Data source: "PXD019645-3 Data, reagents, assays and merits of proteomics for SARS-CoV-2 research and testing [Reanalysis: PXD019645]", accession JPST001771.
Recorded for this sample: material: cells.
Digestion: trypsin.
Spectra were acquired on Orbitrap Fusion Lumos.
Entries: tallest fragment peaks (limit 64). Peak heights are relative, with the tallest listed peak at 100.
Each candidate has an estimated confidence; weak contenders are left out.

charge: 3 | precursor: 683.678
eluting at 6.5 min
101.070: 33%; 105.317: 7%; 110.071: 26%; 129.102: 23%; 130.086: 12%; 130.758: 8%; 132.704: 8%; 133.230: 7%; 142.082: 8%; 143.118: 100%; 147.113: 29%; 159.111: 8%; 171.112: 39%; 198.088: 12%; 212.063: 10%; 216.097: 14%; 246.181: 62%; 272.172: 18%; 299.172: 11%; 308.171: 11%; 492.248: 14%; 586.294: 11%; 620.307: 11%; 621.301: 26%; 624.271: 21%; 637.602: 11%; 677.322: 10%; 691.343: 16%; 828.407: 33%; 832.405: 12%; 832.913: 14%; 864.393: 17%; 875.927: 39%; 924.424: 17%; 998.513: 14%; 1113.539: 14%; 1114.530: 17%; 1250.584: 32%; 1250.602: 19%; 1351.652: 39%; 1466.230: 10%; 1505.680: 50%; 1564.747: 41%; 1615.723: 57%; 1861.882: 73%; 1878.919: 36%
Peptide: AVQSVNVTHDAVHAQMDVK - firm, 99%
Monoisotopic mass: 2048.0109 Da | Intensity explained: 68% | Bond coverage: 14 of 18 | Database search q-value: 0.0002 | Precursor neutral mass: 2048.012 Da
Explained peaks:
143.118: a2
1861.882: y17-17
246.181: y2
1564.747: y14
171.112: b2
1351.652: y12
875.927: y16^2
1878.919: y17
101.070: imm(Q)
828.407: y7
147.113: y1
110.071: imm(H)
129.102: y1-18
1250.602: y11
691.343: y6
998.513: y9
216.097: internal QS
1113.539: y10
832.913: y15^2 M+1
492.248: y4
198.088: internal QS-18
832.405: y15^2
130.086: y1-17
308.171: internal AVH
299.172: b3
620.307: y5